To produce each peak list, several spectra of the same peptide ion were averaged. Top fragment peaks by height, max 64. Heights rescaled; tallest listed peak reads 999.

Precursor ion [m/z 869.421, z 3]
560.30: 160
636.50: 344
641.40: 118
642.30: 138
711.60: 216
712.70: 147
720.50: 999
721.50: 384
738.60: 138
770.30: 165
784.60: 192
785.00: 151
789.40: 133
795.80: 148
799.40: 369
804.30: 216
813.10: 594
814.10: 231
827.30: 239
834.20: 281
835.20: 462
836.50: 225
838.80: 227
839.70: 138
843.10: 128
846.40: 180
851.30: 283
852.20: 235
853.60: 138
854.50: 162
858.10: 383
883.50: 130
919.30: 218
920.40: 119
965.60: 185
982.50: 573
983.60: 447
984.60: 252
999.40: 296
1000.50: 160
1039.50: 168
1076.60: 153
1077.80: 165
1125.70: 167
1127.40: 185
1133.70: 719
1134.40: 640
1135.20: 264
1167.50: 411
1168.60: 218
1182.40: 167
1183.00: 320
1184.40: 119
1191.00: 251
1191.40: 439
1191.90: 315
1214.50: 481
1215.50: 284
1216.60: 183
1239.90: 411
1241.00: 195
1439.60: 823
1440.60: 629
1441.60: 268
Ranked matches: {"KPDNWEIVGKPQSQEAYGC[Carbamidomethyl]MLR": 0.99}
Mods: carbamidomethylation on C19; Explained intensity: 47%; Backbone bonds with an ion: 14 of 21; Source protein: Glutamate/aspartate import solute-binding protein (gltI, P37902); Residues: 218-239; Taxon: Escherichia coli; Order not shown by the fragments: P11-Q12, E15-A16, Y17-R22
Peak labels:
y12++	720.50
y12	1439.60
y19++	1133.70
y12 isotope	1440.60
y14++	813.10
b8	982.50
y10	1214.50
y20++	1191.40
y21++	1239.90
b10	1167.50
y6	799.40
y8	999.40
y10 isotope	1215.50
b10 isotope	1168.60
y13++	784.60
y9	1127.40
b9	1039.50
b6	770.30
y8 isotope	1000.50
y18++	1076.60
b7	883.50
b5	641.40

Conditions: Organism of origin: Escherichia coli. Ion dissociation was performed by CID. Fragments were measured at unit resolution, so match them within 0.5 m/z.